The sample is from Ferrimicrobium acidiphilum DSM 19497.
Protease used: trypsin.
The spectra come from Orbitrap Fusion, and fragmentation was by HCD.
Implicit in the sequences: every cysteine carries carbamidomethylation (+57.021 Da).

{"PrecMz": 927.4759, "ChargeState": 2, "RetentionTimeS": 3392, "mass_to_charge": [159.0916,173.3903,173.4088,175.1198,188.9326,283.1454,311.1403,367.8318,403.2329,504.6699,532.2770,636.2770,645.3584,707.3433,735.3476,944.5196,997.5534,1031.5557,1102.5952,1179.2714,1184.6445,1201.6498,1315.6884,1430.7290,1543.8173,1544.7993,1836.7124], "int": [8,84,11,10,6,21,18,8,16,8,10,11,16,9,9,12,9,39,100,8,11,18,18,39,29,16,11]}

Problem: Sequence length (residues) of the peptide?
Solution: 15 residues long.

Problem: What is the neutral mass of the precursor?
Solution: 1852.937 Da, which is the difference m/z − 1.00728 multiplied by 2.

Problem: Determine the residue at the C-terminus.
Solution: Arginine, i.e. R.

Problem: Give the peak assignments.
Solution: 175.1198 = y1 +R | 403.2329 = y3 +LD | 532.2770 = y4 +E | 645.3584 = y5 +L | 944.5196 = y7 +WI | 1031.5557 = y8 +S | 1102.5952 = y9 +A | 1201.6498 = y10 +V | 1315.6884 = y11 +N | 1430.7290 = y12 +D | 1543.8173 = y13 +L | 311.1403 = b2 +YF | 1184.6445 = y10-NH3 | 636.2770 = b5-NH3 | 735.3476 = b6-NH3 | 283.1454 = a2 | 159.0916 = imm W

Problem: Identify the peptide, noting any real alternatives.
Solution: YFLDNVASWILELDR
Certainty: 0.99
Close rivals: n/a